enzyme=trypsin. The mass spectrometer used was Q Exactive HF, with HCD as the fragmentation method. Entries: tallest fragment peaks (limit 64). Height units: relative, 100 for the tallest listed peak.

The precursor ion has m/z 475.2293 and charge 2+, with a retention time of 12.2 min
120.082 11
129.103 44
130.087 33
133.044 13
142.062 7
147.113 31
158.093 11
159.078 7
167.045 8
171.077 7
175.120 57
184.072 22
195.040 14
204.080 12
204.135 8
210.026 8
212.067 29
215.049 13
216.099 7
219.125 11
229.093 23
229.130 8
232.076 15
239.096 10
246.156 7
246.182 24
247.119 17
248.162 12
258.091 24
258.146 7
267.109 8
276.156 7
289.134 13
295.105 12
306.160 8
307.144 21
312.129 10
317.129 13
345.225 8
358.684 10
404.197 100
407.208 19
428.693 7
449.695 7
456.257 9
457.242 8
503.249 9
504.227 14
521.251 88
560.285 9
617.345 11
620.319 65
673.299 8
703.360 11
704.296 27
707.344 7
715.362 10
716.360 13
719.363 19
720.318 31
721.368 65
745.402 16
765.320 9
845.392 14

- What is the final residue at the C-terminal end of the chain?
  Arginine, written R.

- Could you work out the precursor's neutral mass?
  Taking the proton mass 1.00728 off the m/z and then multiplying by 2 gives 948.444 Da.

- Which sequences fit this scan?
  NNTVNTMR
Conf.: 0.99

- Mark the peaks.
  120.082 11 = ?
129.103 44 = ?
130.087 33 = ?
133.044 13 = ?
142.062 7 = ?
147.113 31 = ?
158.093 11 = y1-17
159.078 7 = ?
167.045 8 = ?
171.077 7 = ?
175.120 57 = y1
184.072 22 = ?
195.040 14 = ?
204.080 12 = ?
204.135 8 = ?
210.026 8 = ?
212.067 29 = b2-17
215.049 13 = ?
216.099 7 = ?
219.125 11 = ?
229.093 23 = b2
229.130 8 = ?
232.076 15 = ?
239.096 10 = ?
246.156 7 = ?
246.182 24 = ?
247.119 17 = ?
248.162 12 = ?
258.091 24 = ?
258.146 7 = ?
267.109 8 = ?
276.156 7 = ?
289.134 13 = y2-17
295.105 12 = ?
306.160 8 = y2
307.144 21 = ?
312.129 10 = b3-18
317.129 13 = ?
345.225 8 = ?
358.684 10 = ?
404.197 100 = ?
407.208 19 = y3
428.693 7 = ?
449.695 7 = ?
456.257 9 = ?
457.242 8 = ?
503.249 9 = ?
504.227 14 = y4-17
521.251 88 = y4
560.285 9 = ?
617.345 11 = ?
620.319 65 = y5
673.299 8 = ?
703.360 11 = y6-18
704.296 27 = ?
707.344 7 = ?
715.362 10 = ?
716.360 13 = ?
719.363 19 = ?
720.318 31 = ?
721.368 65 = y6
745.402 16 = ?
765.320 9 = ?
845.392 14 = ?

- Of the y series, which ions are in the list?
  y1, y2, y3, y4, y5 and y6.

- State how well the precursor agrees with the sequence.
  The deviation from the calculated m/z of 475.2296 is -0.7 ppm.